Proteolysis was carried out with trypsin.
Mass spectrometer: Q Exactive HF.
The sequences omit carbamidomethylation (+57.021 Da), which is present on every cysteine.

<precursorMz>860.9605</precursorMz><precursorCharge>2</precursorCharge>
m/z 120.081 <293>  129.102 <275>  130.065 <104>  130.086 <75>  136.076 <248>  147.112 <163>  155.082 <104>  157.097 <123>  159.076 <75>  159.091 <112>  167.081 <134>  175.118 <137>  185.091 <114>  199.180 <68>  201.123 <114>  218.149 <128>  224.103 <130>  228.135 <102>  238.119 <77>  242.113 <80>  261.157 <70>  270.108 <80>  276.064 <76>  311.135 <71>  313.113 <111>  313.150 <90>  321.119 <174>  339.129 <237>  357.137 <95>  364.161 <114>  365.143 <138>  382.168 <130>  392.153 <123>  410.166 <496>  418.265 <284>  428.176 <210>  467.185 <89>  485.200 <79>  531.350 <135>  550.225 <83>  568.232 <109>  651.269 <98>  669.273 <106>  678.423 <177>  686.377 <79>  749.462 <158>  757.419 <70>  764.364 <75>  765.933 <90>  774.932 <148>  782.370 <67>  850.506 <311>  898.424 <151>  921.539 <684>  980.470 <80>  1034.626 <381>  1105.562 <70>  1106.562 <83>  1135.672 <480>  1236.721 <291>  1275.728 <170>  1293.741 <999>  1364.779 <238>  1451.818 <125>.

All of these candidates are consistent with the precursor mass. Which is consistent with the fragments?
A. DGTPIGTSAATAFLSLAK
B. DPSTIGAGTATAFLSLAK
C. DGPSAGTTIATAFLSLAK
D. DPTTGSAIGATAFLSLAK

Candidate C.

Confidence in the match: 0.99
Interpreted peaks: F immonium 120.081; y1-18 129.102; y1-17 130.086; y1 147.112; int(GP) 155.082; int(PS-28) 157.097; int(SA) 159.076; int(PS-18) 167.081; int(PS) 185.091; y2-17 201.123; y2 218.149; a3 242.113; b3 270.108; int(GPSA) 313.150; b4-18 339.129; b4 357.137; b5-18 410.166; y4 418.265; b5 428.176; b6-18 467.185; b6 485.200; y5 531.350; b7-18 568.232; b8-18 669.273; y6 678.423; y7 749.462; y16-18(2+) 765.933; y16(2+) 774.932; b9-18 782.370; y8 850.506; y9 921.539; y10 1034.626; y11 1135.672; y12 1236.721; y13-18 1275.728; y13 1293.741; y14 1364.779; y15 1451.818